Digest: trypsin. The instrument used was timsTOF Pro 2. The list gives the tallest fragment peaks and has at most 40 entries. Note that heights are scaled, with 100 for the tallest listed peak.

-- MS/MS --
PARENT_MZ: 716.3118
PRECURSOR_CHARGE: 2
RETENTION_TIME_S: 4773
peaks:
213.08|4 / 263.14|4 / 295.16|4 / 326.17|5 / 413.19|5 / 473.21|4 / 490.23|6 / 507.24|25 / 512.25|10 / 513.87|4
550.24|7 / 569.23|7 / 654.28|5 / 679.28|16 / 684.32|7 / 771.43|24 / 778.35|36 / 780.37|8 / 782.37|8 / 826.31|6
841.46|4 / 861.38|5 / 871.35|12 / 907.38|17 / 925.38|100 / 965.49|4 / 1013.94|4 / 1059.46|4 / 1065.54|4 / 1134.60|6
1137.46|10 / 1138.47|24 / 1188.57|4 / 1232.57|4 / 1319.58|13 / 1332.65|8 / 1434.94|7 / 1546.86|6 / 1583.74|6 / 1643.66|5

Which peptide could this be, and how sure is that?
EHPWEVM(+15.99)PDLY - very strong, 99%

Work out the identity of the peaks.
213.08 internal PD, 295.16 y2, 326.17 internal PDL, 507.24 y4, 512.25 internal PWEV, 550.24 b4, 569.23 b9 2+, 654.28 y5, 679.28 b5, 778.35 b6, 861.38 b7-CH4SO, 907.38 b7-H2O, 925.38 b7, 1137.46 b9

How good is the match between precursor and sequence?
The deviation from the calculated m/z of 716.3161 is -6.0 ppm.

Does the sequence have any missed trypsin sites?
There are none.

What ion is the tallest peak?
m/z 925.38 is assigned as b7, that is, the first 7 residues (EHPWEVM), charge 1+.